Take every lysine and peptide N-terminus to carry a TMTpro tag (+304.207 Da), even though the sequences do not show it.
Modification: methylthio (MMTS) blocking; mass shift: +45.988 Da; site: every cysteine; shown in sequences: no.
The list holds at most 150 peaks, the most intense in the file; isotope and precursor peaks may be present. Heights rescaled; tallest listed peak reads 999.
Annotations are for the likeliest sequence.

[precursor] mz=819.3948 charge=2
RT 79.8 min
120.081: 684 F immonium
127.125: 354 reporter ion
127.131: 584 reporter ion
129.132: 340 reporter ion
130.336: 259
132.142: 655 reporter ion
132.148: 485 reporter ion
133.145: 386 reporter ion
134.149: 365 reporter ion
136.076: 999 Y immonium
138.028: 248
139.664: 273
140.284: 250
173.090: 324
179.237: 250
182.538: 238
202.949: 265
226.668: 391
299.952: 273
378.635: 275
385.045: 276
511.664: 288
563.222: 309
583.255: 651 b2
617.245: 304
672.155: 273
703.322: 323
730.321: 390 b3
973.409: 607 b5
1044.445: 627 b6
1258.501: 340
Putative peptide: CEFQDAYVLLS (more likely than not)
Observed mass: 1636.775 Da

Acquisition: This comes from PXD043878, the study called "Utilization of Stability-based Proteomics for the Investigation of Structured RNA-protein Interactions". Sample organism: Homo sapiens. Sample conditions: strain: LNCaP; material: nuclear lysate. The proteins had been digested by trypsin. Spectra were recorded on Orbitrap Exploris 480 using HCD fragmentation.